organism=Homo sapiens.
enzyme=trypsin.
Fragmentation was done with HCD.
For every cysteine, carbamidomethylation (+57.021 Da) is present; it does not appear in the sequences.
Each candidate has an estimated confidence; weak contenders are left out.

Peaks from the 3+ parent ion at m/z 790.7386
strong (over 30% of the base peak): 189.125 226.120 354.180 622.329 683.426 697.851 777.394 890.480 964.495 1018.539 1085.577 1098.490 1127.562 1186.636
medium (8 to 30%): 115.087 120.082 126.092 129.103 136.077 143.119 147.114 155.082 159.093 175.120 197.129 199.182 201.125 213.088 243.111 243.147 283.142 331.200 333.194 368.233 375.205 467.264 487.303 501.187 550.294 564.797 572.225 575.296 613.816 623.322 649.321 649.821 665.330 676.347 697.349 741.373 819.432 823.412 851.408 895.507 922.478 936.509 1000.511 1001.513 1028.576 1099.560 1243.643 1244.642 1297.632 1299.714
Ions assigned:
147.114 y1 +K
333.194 y2 +W
575.296 y4 +NQ
676.347 y5 +T
777.394 y6 +T
890.480 y7 +I
1018.539 y8 +Q
1243.643 y10 +PQ
622.329 y10++
665.330 b5
851.408 b6 +W
964.495 b7 +L
1127.562 b8 +Y
129.103 y1-H2O
1001.513 y8-NH3
564.797 y9-H2O++
613.816 y10-NH3++
823.412 a6
1099.560 a8
354.180 int PQQ
467.264 int PQQI
136.077 imm Y
159.093 imm W
1244.642 y10 M+1
Interpretation: (+42.01)-VEKEHWLYPQQITTNQWK
Reliability: 98%
PTMs: acetylation on the N-terminus | Chemical formula: C110H160N28O31 | Calculated mass: 2369.1804 Da | Protein match: tRNA wybutosine-synthesizing protein 2 homolog (TRMT12, Q53H54) | Location: 355-372 | Order not fixed by the main ion series: V1-H5, P9-Q10, N15-Q16